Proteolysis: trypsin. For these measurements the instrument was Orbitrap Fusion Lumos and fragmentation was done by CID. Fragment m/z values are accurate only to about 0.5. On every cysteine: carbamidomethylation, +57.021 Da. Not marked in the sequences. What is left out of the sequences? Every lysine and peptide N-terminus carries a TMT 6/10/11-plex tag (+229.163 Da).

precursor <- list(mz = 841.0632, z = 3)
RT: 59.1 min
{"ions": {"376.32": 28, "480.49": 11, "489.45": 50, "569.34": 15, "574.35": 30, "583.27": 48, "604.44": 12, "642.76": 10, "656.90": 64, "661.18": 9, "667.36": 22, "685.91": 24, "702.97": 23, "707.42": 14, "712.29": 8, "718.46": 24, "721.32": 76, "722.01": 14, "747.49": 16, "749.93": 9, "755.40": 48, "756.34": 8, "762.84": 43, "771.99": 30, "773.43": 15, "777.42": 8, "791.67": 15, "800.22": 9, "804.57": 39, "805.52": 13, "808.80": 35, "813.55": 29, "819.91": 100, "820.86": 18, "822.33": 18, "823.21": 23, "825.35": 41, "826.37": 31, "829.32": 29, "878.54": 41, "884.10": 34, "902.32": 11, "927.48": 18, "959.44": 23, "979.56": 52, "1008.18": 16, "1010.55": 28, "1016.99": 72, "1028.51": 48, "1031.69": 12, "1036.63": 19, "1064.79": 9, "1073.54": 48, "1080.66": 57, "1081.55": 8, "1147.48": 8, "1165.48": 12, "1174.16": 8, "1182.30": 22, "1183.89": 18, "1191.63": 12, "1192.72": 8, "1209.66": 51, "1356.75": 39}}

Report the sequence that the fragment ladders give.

Neutral precursor mass: 2520.168 Da, from m/z 841.0632 at charge 3+.

For the y series, read from the C-terminus and start from water plus a proton (19.018):
y1 376.32: +357.30 = K(+229.16)
y2 489.45: +113.13 = L/I
y3 604.44: +114.99 = D
y4 718.46: +114.02 = N
y5 878.54: +160.08 = C(+57.02)
y6 979.56: +101.02 = T
y7 1080.66: +101.10 = T
y8 1209.66: +129.00 = E
y9 1356.75: +147.09 = F
How far from the last y ion to MH+? 1164.43 = residues not identified by this step

b series, N-terminal end first, starting from the mass of a proton (1.007):
b ion 755.40: +754.39 = residues not identified by this step
b ion 927.48: +172.08 = tentatively A + T, or D + G, order unknown
b ion 1028.51: +101.03 = T
b ion 1165.48: +136.97 = H

Together the steps give <gap 754.39><gap 172.08>THFETTCNDLK, with each open stretch written as its mass. L = Leu or Ile.

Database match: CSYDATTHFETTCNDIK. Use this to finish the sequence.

The gap of 754.39 is [+229.1629]-C[+57.0215]SYD, calculated 754.316.
The gap of 172.08 is AT, calculated 172.085.
Its calculated mass is 2520.167 Da, and the precursor gives 2520.168.

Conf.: secure
Matched peaks:
376.32 → y1
489.45 → y2
574.35 → b8-H2O^2+
583.27 → b8^2+
604.44 → y3
656.90 → b9^2+
712.29 → b10-H2O^2+
718.46 → y4
721.32 → b10^2+
747.49 → y10^2+
755.40 → b4
756.34 → b4 isotope
771.99 → b11^2+
813.55 → b12-H2O^2+
822.33 → b12^2+
878.54 → y5
884.10 → y13^2+
902.32 → b13^2+
927.48 → b6
959.44 → b14^2+
979.56 → y6
1008.18 → b15-H2O^2+
1010.55 → b7-H2O
1016.99 → b15^2+
1028.51 → b7
1073.54 → b16^2+
1080.66 → y7
1081.55 → y7 isotope
1165.48 → b8
1191.63 → y8-H2O
1192.72 → y8-H2O isotope
1209.66 → y8
1356.75 → y9